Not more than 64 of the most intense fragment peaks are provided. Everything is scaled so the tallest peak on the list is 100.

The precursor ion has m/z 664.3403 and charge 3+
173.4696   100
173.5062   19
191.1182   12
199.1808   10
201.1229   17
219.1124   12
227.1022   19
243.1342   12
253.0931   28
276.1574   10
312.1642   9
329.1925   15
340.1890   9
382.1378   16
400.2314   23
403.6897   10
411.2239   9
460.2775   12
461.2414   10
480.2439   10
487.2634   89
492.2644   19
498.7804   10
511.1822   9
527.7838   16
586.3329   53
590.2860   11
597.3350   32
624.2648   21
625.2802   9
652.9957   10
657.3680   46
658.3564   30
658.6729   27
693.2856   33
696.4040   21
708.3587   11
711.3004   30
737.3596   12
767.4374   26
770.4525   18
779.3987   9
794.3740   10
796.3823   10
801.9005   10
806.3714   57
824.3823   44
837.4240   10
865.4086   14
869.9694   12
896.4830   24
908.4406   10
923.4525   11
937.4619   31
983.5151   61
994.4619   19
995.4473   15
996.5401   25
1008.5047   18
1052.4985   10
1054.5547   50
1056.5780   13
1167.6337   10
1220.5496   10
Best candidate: DHEELSLLASEAVHAIEK (prob. 0.99)
Molecular formula: C86H139N23O31; Monoisotopic mass: 1990.0007 Da; Error: -0.8 ppm; Bonds covered: 15 of 17; Order not shown by the fragments: D1-H2, E17-K18
Ions assigned: int LS (201.1229), int EL (243.1342), b2 (253.0931), y2 (276.1574), y6-NH3++ (340.1890), b3 (382.1378), b7-H2O++ (403.6897), y4 (460.2775), y9++ (492.2644), b4 (511.1822), y10++ (527.7838), y5 (597.3350), b5 (624.2648), precursor-NH3+++ (658.6729), b6-H2O (693.2856), y6 (696.4040), b6 (711.3004), y7 (767.4374), a7 (796.3823), b15++ (801.9005), b7-H2O (806.3714), b7 (824.3823), y16++ (869.9694), y8 (896.4830), b8 (937.4619), y9 (983.5151), b9 (1008.5047), y10 (1054.5547), y11 (1167.6337)
Probably co-isolated: AFLEEFGAEPELAVSAPGR [z=3] - b2 (219.1124), y3 (329.1925), y4 (400.2314), b4 (461.2414), y5 (487.2634), y6 (586.3329), b5 (590.2860), y7 (657.3680), y8 (770.4525), b7 (794.3740), b8 (865.4086), b9 (994.4619), b11 (1220.5496)

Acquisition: In terms of species, the sample is from Sus scrofa. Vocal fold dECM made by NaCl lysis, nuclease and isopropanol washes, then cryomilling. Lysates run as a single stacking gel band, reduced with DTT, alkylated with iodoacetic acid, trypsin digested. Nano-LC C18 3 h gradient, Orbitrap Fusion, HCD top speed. Conditions of this sample: material: vocal fold; treatment: native (not decellularized). Protein digestion was performed with trypsin. Instrument for these spectra: Orbitrap Fusion.